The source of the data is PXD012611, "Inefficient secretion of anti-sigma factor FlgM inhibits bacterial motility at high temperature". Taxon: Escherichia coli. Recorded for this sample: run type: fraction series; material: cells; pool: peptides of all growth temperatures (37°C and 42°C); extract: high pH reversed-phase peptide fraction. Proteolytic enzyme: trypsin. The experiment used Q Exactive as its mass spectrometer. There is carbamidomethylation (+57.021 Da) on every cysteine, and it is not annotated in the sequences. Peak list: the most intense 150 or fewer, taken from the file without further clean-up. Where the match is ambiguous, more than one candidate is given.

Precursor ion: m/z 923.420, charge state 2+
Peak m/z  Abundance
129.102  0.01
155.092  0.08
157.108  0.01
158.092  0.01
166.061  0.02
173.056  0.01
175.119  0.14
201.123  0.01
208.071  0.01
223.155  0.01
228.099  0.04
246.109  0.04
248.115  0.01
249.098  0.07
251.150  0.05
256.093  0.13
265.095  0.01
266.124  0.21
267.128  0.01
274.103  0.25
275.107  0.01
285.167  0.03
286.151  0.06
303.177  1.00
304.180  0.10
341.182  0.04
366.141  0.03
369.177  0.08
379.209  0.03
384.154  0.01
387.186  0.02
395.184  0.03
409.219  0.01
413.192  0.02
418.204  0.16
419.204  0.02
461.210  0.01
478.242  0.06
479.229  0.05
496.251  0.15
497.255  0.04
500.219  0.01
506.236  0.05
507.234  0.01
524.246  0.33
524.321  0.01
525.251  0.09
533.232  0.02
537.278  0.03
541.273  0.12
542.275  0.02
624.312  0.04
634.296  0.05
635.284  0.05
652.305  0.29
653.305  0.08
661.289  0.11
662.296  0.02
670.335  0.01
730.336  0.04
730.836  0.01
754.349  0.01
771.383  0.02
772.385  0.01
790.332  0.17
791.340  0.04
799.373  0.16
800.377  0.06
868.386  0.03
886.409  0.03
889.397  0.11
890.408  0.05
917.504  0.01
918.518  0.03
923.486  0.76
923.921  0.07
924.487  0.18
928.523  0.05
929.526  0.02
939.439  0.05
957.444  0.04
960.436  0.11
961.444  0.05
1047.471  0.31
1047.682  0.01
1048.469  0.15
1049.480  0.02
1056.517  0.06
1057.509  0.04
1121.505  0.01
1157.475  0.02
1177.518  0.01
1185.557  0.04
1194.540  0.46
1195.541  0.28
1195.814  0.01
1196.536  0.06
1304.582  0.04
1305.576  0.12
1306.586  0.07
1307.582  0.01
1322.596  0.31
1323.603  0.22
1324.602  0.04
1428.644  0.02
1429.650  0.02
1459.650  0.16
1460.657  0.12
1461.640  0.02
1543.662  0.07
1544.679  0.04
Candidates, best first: {"DGTIHQFSAVEQDDQR": 0.99}
Modifications: none; Chemical formula: C76H116N24O30; Calculated monoisotopic mass: 1844.8289 Da; Bonds covered: 14 of 15; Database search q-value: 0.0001; Order taken from the database: D1-G2
Annotation: y1-H2O 157.11; y1-NH3 158.09; b2 173.06; y1 175.12; int IH-CO 223.16; a3 246.11; int IH 251.15; b3-H2O 256.09; int HQ 266.12; int HQ isotope 267.13; b3 274.10; b3 isotope 275.11; y2-H2O 285.17; y2-NH3 286.15; y2 303.18; y2 isotope 304.18; b4-H2O 369.18; int IHQ 379.21; b4 387.19; int GTIH 409.22; int HQF 413.19; y3 418.20; y3 isotope 419.20; b9 2+ 479.23; a5 496.25; a5 isotope 497.26; b5-H2O 506.24; b5 524.25; b5 isotope 525.25; y4 533.23; a6 624.31; b6-H2O 634.30; b6-NH3 635.28; b6 652.31; b6 isotope 653.31; y5 661.29; y5 isotope 662.30; y12 2+ 730.34; y12 2+ isotope 730.84; a7 771.38; a7 isotope 772.39; y6 790.33; y6 isotope 791.34; b7 799.37; b7 isotope 800.38; b8-H2O 868.39; b8 886.41; y7 889.40; y7 isotope 890.41; b9-H2O 939.44; b9 957.44; y8 960.44; y8 isotope 961.44; y9 1047.47; y9 isotope 1048.47; y9 2nd isotope 1049.48; b10 1056.52; y10-NH3 1177.52; b11 1185.56; y10 1194.54; y10 isotope 1195.54; y10 2nd isotope 1196.54; y11-H2O 1304.58; y11-NH3 1305.58; y11-NH3 isotope 1306.59; y11-NH3 2nd isotope 1307.58; y11 1322.60; y11 isotope 1323.60; y11 2nd isotope 1324.60; b13 1428.64; b13 isotope 1429.65; y12 1459.65; y12 isotope 1460.66; b14 1543.66